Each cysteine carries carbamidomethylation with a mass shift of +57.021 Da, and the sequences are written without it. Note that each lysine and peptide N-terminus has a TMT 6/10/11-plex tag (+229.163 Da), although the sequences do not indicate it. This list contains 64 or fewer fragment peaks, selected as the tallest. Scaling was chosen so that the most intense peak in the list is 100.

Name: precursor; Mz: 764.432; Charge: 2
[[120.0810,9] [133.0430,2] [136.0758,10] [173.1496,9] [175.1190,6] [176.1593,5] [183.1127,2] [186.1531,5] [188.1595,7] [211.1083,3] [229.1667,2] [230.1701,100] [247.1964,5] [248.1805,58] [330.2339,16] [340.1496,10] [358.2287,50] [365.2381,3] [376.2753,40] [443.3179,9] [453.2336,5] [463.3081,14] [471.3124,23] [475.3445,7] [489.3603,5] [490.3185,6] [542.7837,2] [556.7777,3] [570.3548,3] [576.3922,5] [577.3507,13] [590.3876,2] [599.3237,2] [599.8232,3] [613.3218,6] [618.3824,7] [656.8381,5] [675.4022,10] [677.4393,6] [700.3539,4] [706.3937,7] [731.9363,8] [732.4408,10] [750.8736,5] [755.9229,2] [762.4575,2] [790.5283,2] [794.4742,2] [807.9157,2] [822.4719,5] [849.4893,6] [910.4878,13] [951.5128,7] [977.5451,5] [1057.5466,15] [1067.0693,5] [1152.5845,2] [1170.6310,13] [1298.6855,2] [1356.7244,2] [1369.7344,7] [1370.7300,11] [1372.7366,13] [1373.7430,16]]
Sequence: QIFGFESNK 99%
Modifications: only the fixed ones | Matched intensity: 54% | Bond coverage: 8 of 8 | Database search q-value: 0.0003 | Species: Homo sapiens | Precursor neutral mass: 1526.849 Da | Residues the ladder does not order: none
Assignments: 376.2753 y1, 490.3185 y2, 577.3507 y3, 706.3937 y4, 910.4878 y6, 1057.5466 y7, 1170.6310 y8, 358.2287 b1, 471.3124 b2, 618.3824 b3, 675.4022 b4, 822.4719 b5, 951.5128 b6, 1152.5845 b8, 330.2339 a1, 443.3179 a2, 590.3876 a3, 794.4742 a5, 755.9229 parent-NH3++, 120.0810 Imm-F, 230.1701 intact tag

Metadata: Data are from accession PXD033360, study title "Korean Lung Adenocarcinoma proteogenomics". Origin (species): Homo sapiens. Sample details: material: lung tissue; clinical group: never-smoker lung adenocarcinoma without EGFR or ALK alteration; extract: tryptic peptides, high-pH reversed-phase fraction, global proteome; fraction: 18. Protease for the digest: trypsin. MS/MS on Q Exactive, fragmentation by HCD.